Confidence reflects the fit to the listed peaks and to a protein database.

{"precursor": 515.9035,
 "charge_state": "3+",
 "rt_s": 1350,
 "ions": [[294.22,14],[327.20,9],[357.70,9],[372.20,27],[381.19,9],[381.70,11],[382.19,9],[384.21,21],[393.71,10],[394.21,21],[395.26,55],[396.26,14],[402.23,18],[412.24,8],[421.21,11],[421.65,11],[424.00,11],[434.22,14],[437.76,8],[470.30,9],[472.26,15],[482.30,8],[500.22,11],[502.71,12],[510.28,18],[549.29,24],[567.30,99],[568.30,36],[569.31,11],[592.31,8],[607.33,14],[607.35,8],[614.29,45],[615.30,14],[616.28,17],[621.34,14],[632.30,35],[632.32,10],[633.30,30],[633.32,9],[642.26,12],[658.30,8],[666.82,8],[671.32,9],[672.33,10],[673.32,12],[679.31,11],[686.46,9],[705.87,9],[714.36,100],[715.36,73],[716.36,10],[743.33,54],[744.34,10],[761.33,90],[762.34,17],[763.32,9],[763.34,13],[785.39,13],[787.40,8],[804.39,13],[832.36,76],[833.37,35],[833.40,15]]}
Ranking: {"ETRMNEAFGDTKF": "99%"}
PTMs: none; Monoisotopic mass: 1544.6929 Da; Cleavages seen: 8 of 12; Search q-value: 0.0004; From protein: Transcription intermediary factor 1-beta (TRIM28, Q13263); Location: 793-805; Species: Homo sapiens; Order taken from the database: E1-T2, R3-N5, K12-F13
Marked peaks:
y2: 294.22
y6^2+: 357.70
b6^2+: 381.19
y3: 395.26
y3 iso1: 396.26
b4-H2O: 500.22
y4: 510.28
y5-H2O: 549.29
y5: 567.30
y5 iso1: 568.30
b5-H2O: 614.29
b5: 632.30
y11^2+: 658.30
y6: 714.36
b6-H2O: 743.33
b6-H2O iso1: 744.34
b6: 761.33
b6 iso1: 762.34
y7: 785.39
b7: 832.36
b7 iso1: 833.37

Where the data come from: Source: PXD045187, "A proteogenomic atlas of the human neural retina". Source organism: Homo sapiens. Proteogenomic atlas of the healthy human neural retina, combining long-read RNA sequencing, whole-genome sequencing and shotgun proteomics to find novel transcript and protein isoforms. Neural retina from three donors without visual impairment was digested with several proteases to maximise coverage and searched against a custom database of predicted novel open reading frames. Conditions of this sample: material: neural retina; clinical group: healthy (no visual impairment). Digestion of the proteins employed chymotrypsin. Source instrument: timsTOF Pro 2. The fragment scans are low resolution (about ±0.5 m/z).